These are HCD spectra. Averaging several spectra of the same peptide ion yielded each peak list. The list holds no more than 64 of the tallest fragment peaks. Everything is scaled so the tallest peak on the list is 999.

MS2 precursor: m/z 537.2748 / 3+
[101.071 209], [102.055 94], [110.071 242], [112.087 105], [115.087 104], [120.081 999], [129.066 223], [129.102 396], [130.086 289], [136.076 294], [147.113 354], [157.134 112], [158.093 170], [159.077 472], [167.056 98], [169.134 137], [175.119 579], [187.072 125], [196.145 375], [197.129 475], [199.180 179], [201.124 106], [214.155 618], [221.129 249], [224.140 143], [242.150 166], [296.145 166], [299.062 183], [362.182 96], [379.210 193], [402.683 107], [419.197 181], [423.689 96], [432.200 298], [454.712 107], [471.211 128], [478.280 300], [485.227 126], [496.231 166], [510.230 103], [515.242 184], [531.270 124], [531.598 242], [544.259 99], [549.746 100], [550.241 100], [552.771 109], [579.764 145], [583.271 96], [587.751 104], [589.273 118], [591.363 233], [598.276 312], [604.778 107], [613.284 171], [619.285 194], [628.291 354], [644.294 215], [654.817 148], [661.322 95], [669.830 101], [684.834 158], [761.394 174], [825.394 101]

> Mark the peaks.
175.12: y1 +R, 379.21: y3 +GF, 478.28: y4 +V, 591.36: y5 +I, 579.76: y10 2+, 628.29: y11 2+ +P, 419.20: y11 3+, 684.83: y12 2+ +L, 242.15: b2 +QI, 619.29: b5 +LPE[+37.9559], 158.09: y1-NH3, 362.18: y3-NH3, 224.14: b2-H2O, 101.07: a1, 214.16: a2, 531.27: precursor-H2O 3+, 531.60: precursor-NH3 3+, 112.09: immonium R-NH3, 120.08: immonium F

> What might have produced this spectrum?
QILPEANSQIVGFR + a potassium ion in place of a proton (+37.956 Da) (site open)
Estimated confidence: 0.99